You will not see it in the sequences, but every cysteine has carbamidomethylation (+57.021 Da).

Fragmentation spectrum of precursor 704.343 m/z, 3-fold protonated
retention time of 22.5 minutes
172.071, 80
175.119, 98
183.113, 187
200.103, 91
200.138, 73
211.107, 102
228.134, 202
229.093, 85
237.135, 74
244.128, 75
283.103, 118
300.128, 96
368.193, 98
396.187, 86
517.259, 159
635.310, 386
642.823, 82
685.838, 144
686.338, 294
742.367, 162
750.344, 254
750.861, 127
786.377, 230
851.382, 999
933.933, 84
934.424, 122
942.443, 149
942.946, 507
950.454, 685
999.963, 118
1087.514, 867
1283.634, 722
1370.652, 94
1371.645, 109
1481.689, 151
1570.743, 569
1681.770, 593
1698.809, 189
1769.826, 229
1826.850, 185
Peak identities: y1 +R (175.119), y6 (635.310), y7 +D (750.344), y8 +T (851.382), y9 +V (950.454), y10 +H (1087.514), y12 +PV (1283.634), y13 +S (1370.652), y13++ (685.838), y15 +AE (1570.743), y16 +Q (1698.809), y17 +A (1769.826), y18 +G (1826.850), y19++ +G (942.443), b2 +LN (228.134), y14-H2O (1481.689), y16-NH3 (1681.770), y19-NH3++ (933.933), b2-NH3 (211.107), b5-NH3 (396.187), a2 (200.138), internal-NG (172.071), internal-AQ (200.103), internal-NGG (229.093), internal-VH (237.135), internal-NGGA (300.128), y13 13C (1371.645)
Potential peptides:
1. LNGGAQAESPVHVTDSTNASR: 0.99
PTMs: none | Chemical formula: C85H139N29O34 | Share of listed intensity explained: 76% | Cleavages seen: 13 of 20 | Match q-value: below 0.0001 | Source protein: glycerol kinase (SMACR_07929, A0A8S8ZG66) | Protein positions: 233-253 | Residues whose order the peaks leave open: L1-N2, A7-E8, P10-V11, S16-S20

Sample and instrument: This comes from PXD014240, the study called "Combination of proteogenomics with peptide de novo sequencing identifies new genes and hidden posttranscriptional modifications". The material is from Sordaria macrospora. Digestion: trypsin.